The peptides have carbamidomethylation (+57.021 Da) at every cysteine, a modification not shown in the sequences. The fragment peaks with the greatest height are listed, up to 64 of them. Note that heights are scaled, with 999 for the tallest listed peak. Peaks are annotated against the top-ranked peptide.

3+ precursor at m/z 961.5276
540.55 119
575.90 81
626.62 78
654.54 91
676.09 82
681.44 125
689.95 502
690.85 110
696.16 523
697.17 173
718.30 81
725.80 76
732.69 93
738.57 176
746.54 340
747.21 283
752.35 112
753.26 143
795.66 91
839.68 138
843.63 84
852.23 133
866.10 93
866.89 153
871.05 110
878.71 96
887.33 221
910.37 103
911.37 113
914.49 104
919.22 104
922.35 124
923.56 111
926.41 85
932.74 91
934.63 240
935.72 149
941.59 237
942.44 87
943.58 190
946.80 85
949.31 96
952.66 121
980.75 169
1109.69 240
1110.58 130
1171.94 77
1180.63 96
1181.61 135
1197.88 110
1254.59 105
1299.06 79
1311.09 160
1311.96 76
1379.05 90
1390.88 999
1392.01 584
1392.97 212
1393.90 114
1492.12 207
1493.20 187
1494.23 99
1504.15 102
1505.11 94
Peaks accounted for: [(1109.69, "y9"), (1180.63, "y10"), (1390.88, "y12"), (696.16, "y12^2+"), (1171.94, "y21^2+"), (540.55, "b5"), (738.57, "b7"), (689.95, "b13^2+"), (1492.12, "b14"), (746.54, "b14^2+"), (887.33, "b17^2+"), (1197.88, "b22^2+"), (1254.59, "b23^2+"), (1311.09, "b24^2+"), (1110.58, "y9 iso1"), (1392.01, "y12 iso1"), (1493.20, "b14 iso1")]
Best hit: LAQKVPTANLENVLPLAEDFTEILSR at M+1
Match confidence: 0.75
Lower-ranked matches: LAQKVPTANLEN(deam)VLPLAEDFTEILSR - 0.05
Source protein: Vitamin D-binding protein (Gc, P21614); Protein positions: 239-264; Observed mass: 2881.561 Da (M+1 peak)

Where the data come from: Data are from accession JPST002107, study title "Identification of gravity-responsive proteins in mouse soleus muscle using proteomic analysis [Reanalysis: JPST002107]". Sample organism: Mus musculus. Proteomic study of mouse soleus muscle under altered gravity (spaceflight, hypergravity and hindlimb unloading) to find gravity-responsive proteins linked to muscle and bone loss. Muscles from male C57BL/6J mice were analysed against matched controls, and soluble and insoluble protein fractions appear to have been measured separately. Digest: trypsin. Acquisition: CID on LTQ Orbitrap Elite. Fragment tolerance: 0.5 m/z.